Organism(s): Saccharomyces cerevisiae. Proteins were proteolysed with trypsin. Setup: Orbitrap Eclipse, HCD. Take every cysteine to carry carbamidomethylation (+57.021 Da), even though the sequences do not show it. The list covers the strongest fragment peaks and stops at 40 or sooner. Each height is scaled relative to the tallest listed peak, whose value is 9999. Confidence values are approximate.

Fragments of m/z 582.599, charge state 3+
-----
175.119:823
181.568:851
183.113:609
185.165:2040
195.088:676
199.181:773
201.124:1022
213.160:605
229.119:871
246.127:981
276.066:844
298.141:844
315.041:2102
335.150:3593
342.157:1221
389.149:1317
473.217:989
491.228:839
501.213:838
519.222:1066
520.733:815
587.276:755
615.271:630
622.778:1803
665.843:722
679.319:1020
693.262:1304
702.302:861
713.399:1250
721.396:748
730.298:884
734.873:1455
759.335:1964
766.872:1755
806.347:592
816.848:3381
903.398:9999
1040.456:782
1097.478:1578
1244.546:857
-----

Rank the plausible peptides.
IDCLFGHPINEDCR - 0.99

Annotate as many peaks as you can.
903.398,y_7
335.150,y_2
816.848,y_13(2+)
759.335,y_12(2+)
622.778,y_10(2+)
1097.478,y_9
389.149,b_3
693.262,y_5
342.157,internal FGH
201.124,a_2
679.319,y_11(2+)
229.119,b_2
1244.546,y_10
276.066,internal DC
175.119,y_1
520.733,y_8(2+)
1040.456,y_8
195.088,internal GH
806.347,y_6

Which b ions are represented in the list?
b2 and b3.